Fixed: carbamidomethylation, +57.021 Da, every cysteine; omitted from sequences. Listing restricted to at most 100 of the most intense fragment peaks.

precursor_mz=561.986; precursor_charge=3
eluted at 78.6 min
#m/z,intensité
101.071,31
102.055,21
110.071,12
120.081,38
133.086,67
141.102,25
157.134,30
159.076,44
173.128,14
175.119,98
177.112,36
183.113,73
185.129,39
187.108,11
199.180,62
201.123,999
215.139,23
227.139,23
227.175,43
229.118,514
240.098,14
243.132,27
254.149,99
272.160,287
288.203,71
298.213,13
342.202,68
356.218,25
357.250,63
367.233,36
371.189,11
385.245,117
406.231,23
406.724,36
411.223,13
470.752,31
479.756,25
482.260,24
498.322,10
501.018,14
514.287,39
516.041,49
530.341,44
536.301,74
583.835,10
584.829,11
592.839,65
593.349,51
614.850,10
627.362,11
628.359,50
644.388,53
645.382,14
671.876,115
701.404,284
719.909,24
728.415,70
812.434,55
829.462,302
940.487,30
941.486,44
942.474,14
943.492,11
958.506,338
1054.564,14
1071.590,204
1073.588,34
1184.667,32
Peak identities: 530.341: y4; 644.388: y5 +N; 701.404: y6 +G; 829.462: y7 +Q; 958.506: y8 +E; 479.756: y8²⁺; 1071.590: y9 +L; 536.301: y9²⁺; 1184.667: y10 +L; 592.839: y10²⁺; 628.359: y11²⁺ +A; 671.876: y12²⁺ +S; 728.415: y13²⁺ +L; 229.118: b2 +DL; 342.202: b3 +L; 627.362: y5-NH3; 812.434: y7-NH3; 406.724: y7-NH3²⁺; 940.487: y8-H2O; 941.486: y8-NH3; 470.752: y8-H2O²⁺; 1054.564: y9-NH3; 583.835: y10-H2O²⁺; 719.909: y13-NH3²⁺; 411.223: b4-H2O; 482.260: b5-H2O; 201.123: a2; 157.134: AL-CO internal; 159.076: SA internal; 185.129: AL internal; 199.180: LL-CO internal; 215.139: LE-CO internal; 227.175: LL internal; 243.132: LE internal; 254.149: LSA-H2O internal; 272.160: LSA internal; 298.213: ALL internal; 356.218: LLE internal; 371.189: LEQ internal; 385.245: LLSA internal; 101.071: Q immonium; 102.055: E immonium
Peptide candidates:
1) DLLSALLEQGNKLRN, confident
Chemical formula: C72H126N22O24 | Theoretical neutral mass: 1682.9315 Da | Bonds covered: 10 of 14 | From protein: C2 domain-containing protein 3 (C2CD3, Q4AC94) | Organism: Homo sapiens | Measured neutral mass: 1682.936 Da | Residues whose order the peaks leave open: D1-L2, K12-N15

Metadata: The sample comes from Homo sapiens. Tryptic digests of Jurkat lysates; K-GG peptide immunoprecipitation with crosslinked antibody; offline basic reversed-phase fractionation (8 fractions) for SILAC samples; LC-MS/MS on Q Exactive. Experimental condition: strain: Jurkat; extract: K-GG peptide immunoprecipitation; method: SILAC triple labelling (light/medium/heavy), basic reversed-phase fractionation; fraction: basic reversed-phase fraction 3. The spectra were recorded with HCD fragmentation.